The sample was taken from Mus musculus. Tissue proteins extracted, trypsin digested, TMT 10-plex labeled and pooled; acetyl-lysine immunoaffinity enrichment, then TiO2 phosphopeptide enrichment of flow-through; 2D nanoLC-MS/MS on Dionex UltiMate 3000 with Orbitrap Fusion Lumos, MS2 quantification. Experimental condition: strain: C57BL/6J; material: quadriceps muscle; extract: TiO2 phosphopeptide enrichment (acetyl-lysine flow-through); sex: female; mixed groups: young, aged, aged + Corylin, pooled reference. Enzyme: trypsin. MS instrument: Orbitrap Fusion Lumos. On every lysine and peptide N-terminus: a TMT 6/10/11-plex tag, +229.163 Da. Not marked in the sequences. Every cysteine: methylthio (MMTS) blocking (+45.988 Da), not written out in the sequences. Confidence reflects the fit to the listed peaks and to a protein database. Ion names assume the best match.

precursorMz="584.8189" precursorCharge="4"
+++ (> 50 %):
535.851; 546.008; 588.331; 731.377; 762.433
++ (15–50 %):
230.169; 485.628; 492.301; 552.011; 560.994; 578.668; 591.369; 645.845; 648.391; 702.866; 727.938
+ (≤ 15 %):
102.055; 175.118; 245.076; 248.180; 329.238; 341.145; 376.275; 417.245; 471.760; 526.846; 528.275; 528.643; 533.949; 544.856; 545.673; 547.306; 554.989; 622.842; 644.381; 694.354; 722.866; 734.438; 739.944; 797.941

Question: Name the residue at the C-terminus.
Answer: That is arginine (R).

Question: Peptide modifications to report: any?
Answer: The answer is yes: deamidation on N9.

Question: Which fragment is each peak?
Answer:
| m/z | ion |
|---|---|
| 731.377 | y11++ |
| 762.433 | b5 |
| 588.331 | y8++ |
| 645.845 | y9++ |
| 702.866 | y10++ |
| 492.301 | b2 |
| 591.369 | b3 |
| 648.391 | b4 |
| 230.169 | whole tag |
| 175.118 | y1 |
| 722.866 | y11-NH3++ |
| 734.438 | a5 |
| 528.275 | y4-H2O |
| 329.238 | b1 |
| 417.245 | y3 |
| 102.055 | immonium E |
| 694.354 | y10-NH3++ |

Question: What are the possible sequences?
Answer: VYVGNLGNN[Deamidated]GNKTELER
How sure: probable

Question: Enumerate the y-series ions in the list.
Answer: y1, y3, y8, y9, y10 and y11.